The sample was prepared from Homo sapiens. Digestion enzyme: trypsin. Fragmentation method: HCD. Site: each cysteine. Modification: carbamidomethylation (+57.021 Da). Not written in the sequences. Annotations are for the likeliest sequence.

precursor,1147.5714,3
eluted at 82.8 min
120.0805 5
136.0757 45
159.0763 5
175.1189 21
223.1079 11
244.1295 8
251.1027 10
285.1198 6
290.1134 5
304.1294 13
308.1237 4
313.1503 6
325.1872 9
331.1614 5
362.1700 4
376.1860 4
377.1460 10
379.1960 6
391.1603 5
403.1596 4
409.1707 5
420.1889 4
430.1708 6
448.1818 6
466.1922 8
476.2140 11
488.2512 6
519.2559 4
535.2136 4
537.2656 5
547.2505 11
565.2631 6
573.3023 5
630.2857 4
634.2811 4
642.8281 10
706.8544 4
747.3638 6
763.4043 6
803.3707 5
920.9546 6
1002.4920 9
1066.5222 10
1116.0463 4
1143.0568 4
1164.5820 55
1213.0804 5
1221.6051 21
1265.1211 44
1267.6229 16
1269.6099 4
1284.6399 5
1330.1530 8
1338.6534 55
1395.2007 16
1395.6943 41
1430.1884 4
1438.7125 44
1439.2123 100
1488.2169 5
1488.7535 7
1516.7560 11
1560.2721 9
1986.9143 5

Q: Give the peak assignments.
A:
175.1189: y1+ +R
1284.6399: y10+
642.8281: y10++
706.8544: y11++ +Q
763.4043: y12++ +I
920.9546: y14++ +WE
1002.4920: y15++ +Y
1066.5222: y16++ +Q
1116.0463: y17++ +V
1164.5820: y18++ +P
1221.6051: y19++ +N
1265.1211: y20++ +S
1338.6534: y21++ +F
1395.2007: y22++ +L
1438.7125: y23++ +S
1516.7560: y25++ +GV
1560.2721: y26++ +S
159.0763: b2+ +AS
409.1707: b4+ +YS
466.1922: b5+ +G
565.2631: b6+ +V
1267.6229: y10-NH3+
1395.6943: y11-NH3+
1213.0804: y19-NH3++
1430.1884: y23-NH3++
304.1294: b3-H2O+
391.1603: b4-H2O+
448.1818: b5-H2O+
547.2505: b6-H2O+
634.2811: b7-H2O+
747.3638: b8-H2O+
537.2656: a6+
223.1079: internal SY-CO
244.1295: internal SGV
251.1027: internal SY
290.1134: internal YSG-H2O
308.1237: internal YSG
313.1503: internal QPS
325.1872: internal PVQ
331.1614: internal SGVS
488.2512: internal PVQY
803.3707: internal PVQYWE
120.0805: imm(F)
136.0757: imm(Y)
1439.2123: y23++ isotope

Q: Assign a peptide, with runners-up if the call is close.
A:
  ASYSGVSLFSNPVQYWEIQPSTFRCVYVR (high, 99%)

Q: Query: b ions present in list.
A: b2, b4, b5 and b6.

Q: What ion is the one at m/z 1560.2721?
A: For m/z 1560.2721, the assignment is y26++: the last 26 residues (SGVSLFSNPVQYWEIQPSTFRCVYVR), charge 2+.

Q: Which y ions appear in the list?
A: y1, y10, y11, y12, y14, y15, y16, y17, y18, y19, y20, y21, y22, y23, y25 and y26.

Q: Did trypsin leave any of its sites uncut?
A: 1 missed: after R24.